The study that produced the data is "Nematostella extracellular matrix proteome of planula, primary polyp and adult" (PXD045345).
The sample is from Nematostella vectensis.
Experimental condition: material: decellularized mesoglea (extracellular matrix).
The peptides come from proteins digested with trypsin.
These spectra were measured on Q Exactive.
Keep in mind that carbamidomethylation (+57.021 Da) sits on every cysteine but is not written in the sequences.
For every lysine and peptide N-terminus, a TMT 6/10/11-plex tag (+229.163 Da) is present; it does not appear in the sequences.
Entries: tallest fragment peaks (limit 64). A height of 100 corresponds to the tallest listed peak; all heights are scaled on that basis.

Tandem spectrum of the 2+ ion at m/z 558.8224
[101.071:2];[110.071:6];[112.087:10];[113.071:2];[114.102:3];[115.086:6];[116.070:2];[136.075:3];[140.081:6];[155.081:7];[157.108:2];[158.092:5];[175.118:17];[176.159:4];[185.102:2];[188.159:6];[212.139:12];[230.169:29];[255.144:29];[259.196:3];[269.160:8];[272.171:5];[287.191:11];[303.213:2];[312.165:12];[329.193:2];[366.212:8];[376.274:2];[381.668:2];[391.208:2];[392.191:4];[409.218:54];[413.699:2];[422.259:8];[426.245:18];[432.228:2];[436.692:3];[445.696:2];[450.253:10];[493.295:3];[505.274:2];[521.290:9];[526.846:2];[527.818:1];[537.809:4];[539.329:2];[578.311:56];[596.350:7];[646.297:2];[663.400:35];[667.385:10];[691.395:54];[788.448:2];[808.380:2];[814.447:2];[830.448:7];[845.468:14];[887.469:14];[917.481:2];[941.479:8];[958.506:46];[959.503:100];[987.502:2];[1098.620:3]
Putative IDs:
1) GYAGLPGPR [99%]
Modifications: only the fixed ones | Chemical formula: C48[13C]4H82N13[15N]O13 | Bonds covered: 8 of 8 | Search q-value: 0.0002
Ions assigned: 578.311: b4, 409.218: y4-NH3, 691.395: b5, 663.400: a5, 255.144: y2-NH3, 230.169: cleaved tag, 426.245: y4, 175.118: y1, 845.468: b7, 312.165: y3-NH3, 287.191: b1, 450.253: b2, 112.087: Imm-R-NH3, 667.385: y7, 521.290: b3, 422.259: a2, 155.081: internal PG, 830.448: y8, 596.350: y6, 158.092: y1-NH3, 272.171: y2, 259.196: a1, 136.075: Imm-Y, 493.295: a3, 539.329: y5, 329.193: y3, 157.108: y1-H2O, 788.448: b6